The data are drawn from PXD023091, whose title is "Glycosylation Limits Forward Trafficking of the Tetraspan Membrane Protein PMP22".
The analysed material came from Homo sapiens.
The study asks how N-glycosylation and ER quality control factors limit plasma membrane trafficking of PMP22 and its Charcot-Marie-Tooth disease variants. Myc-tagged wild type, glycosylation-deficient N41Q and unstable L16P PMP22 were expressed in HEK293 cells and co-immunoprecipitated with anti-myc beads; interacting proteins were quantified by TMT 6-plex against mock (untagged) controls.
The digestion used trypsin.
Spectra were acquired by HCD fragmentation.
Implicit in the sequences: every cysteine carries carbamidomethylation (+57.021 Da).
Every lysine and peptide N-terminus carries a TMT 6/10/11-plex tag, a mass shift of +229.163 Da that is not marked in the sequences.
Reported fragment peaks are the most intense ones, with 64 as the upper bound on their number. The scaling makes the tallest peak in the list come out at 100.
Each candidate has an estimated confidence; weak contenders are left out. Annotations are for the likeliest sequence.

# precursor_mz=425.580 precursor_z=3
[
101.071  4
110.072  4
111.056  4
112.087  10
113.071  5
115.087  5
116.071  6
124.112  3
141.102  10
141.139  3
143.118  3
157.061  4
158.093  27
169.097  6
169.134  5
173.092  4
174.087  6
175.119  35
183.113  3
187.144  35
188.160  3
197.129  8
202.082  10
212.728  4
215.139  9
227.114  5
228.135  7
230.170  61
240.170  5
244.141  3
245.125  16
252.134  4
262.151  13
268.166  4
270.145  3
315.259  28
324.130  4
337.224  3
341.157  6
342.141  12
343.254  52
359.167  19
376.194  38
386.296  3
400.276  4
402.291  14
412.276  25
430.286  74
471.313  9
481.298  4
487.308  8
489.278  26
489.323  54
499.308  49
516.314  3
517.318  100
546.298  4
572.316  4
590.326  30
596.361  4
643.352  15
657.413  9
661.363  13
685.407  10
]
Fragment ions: y1 175.12; y2 262.15; y3 376.19; y4 489.28; y5 590.33; y6 661.36; b1 343.25; b2 430.29; b3 517.32; b5 685.41; y1-NH3 158.09; y2-H2O 244.14; y2-NH3 245.13; y3-NH3 359.17; y5-H2O 572.32; y6-H2O 643.35; b2-H2O 412.28; b3-H2O 499.31; b4-H2O 596.36; a1 315.26; a2 402.29; a3 489.32; a5 657.41; int. PA-CO 141.10; int. PA 169.10; int. AT 173.09; int. NS-CO 174.09; int. TL-CO 187.14; int. TL-H2O 197.13; int. NS 202.08; int. TL 215.14; int. LN 228.14; int. PAT-H2O 252.13; int. PAT 270.15; Imm-R-NH3 112.09; intact tag 230.17
Proposed sequence: LSSPATLNSR
Confidence: confident
Other possibilities: none
Chemical formula: C51[13C]4H96N15[15N]O18 | Theoretical neutral mass: 1273.7193 Da | Matched intensity: 86% | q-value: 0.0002 | Measured neutral mass: 1273.718 Da | Stretches of unproven order: none